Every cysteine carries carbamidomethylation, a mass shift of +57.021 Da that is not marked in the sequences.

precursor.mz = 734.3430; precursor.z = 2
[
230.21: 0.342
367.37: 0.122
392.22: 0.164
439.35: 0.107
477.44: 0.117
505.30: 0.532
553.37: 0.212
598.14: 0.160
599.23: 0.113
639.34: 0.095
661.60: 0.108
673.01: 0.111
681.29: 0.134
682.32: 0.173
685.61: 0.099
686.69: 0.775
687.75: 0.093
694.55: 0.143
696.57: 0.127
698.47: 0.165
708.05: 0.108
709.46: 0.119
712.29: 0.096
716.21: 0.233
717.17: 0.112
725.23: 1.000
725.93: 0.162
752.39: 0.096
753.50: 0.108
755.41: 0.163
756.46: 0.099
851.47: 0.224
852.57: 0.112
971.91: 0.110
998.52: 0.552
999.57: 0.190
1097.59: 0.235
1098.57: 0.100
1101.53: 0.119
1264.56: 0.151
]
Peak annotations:
ion	m/z
y_3	367.37
y_5	553.37
y_7	755.41
y_9	998.52
y_10	1097.59
b_11	1101.53
b_12	1264.56
a_3	230.21
precursor-H2O^2+	725.23
y_7 M+1	756.46
y_9 M+1	999.57
y_10 M+1	1098.57
Proposed sequence: ADALVNEAMDAYGK, 99%
Mods: none; Calculated monoisotopic mass: 1466.6711 Da; Error: +0.2 ppm; Share of listed intensity explained: 41%; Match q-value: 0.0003; Observed mass: 1466.671 Da; Residues whose order the peaks leave open: A1-L4, N6-E7, A8-M9, D10-A11, G13-K14

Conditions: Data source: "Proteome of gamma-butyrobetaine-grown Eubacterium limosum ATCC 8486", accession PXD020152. The sample is from Eubacterium limosum. Sample conditions: strain: ATCC 8486; genome: CP019962.1; material: cells; treatment: gamma-butyrobetaine as growth substrate; dose: 50 mM; medium: defined anaerobic low salt medium. The protease here was trypsin. These spectra were measured on Orbitrap Fusion. Fragments were measured at unit resolution, so match them within 0.5 m/z.